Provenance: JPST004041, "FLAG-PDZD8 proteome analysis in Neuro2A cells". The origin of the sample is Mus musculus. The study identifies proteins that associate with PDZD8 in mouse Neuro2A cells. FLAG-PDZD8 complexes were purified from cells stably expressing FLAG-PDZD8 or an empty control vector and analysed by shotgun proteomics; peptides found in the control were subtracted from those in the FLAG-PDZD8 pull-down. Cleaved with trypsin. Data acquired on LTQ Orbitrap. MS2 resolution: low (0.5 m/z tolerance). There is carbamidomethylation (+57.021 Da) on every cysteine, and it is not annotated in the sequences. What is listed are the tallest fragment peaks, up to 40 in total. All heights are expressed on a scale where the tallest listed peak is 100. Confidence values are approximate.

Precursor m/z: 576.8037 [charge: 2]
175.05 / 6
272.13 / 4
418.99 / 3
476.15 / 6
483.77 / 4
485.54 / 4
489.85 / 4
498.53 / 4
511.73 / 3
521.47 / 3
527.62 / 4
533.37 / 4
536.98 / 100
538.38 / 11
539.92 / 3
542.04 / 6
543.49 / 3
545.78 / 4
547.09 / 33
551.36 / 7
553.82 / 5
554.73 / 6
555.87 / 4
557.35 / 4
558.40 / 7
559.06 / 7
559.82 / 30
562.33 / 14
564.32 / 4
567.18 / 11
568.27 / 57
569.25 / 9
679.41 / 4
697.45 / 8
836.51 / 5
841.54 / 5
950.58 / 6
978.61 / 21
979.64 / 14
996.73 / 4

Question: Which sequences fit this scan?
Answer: WLREQQHR 99%

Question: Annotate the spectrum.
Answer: 697.45 = y5; 841.54 = b6; 978.61 = b7 +H; 551.36 = y4-NH3; 679.41 = y5-H2O; 836.51 = y6-NH3; 950.58 = a7; 979.64 = b7 13C

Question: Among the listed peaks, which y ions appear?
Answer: y5.

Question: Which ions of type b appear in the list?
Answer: b6 and b7.